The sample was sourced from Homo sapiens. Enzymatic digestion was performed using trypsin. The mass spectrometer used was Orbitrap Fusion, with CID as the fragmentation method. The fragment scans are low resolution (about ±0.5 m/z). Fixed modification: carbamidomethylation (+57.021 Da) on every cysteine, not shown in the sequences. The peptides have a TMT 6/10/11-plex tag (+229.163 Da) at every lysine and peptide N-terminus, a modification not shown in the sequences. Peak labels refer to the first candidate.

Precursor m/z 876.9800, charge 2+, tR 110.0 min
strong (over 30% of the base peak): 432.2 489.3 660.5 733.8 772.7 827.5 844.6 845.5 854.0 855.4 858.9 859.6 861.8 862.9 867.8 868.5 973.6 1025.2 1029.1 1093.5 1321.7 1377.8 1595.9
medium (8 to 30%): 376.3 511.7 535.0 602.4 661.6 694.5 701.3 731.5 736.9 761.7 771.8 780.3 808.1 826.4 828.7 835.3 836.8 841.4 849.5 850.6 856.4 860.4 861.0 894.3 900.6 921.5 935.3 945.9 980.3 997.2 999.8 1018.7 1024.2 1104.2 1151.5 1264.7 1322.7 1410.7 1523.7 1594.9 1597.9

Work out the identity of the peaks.
376.3 y1 +K, 489.3 y2 +L, 602.4 y3 +L, 731.5 y4 +E, 859.6 y5 +Q, 973.6 y6 +N, 1321.7 y9 +NSF, 432.2 b2 +SD, 780.3 b5 +NSF, 894.3 b6 +N, 1151.5 b8 +QE, 1264.7 b9 +L, 1377.8 b10 +L, 867.8 p-18^2, 1322.7 y9+i

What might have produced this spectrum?
SDNSFNQELLK (confidence 99%)